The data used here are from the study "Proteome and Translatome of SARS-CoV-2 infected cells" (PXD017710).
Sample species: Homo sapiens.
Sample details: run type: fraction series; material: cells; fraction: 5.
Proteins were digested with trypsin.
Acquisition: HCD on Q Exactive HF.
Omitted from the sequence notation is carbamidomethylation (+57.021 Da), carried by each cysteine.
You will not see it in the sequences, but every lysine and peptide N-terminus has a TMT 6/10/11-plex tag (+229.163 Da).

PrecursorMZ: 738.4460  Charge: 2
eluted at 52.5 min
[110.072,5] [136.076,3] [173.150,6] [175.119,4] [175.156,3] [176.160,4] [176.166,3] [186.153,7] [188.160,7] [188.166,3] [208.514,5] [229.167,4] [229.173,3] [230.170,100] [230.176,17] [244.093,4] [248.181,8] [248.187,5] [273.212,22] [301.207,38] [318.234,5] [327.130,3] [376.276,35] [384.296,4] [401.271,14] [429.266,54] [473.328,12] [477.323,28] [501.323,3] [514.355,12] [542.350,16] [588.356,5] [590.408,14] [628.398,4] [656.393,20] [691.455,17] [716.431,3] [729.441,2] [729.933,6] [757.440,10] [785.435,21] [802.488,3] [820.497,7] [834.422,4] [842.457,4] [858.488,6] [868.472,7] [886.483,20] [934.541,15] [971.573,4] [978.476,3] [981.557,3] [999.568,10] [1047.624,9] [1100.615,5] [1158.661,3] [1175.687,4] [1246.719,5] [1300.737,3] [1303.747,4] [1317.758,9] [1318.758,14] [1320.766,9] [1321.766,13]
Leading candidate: AQLNETLTK (99%)
Modified residues: only the fixed ones
Elemental formula: C59[13C]8H116N14[15N]2O20
Theoretical neutral mass: 1474.8761 Da
Precursor mass error: +0.9 ppm
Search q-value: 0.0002
From protein: Kinectin (KTN1, Q86UP2)
Protein positions: 1260-1268
Protein's organism: Homo sapiens
Neutral mass: 1474.877 Da
Stretches of unproven order: none
Identified fragments: y1 +K = 376.276, y2 +T = 477.323, y3 +L = 590.408, y4 +T = 691.455, y5 +E = 820.497, y6 +N = 934.541, y7 +L = 1047.624, y8 +Q = 1175.687, b1 +A = 301.207, b2 +Q = 429.266, b3 +L = 542.350, b4 +N = 656.393, b5 +E = 785.435, b6 +T = 886.483, b7 +L = 999.568, b8 +T = 1100.615, y5-H2O = 802.488, y8-NH3 = 1158.661, b6-H2O = 868.472, b7-H2O = 981.557, a1 = 273.212, a2 = 401.271, a3 = 514.355, a4 = 628.398, a5 = 757.440, a6 = 858.488, a7 = 971.573, parent-H2O(2+) = 729.441, parent-NH3(2+) = 729.933, int(NE) = 244.093, tag ion = 230.170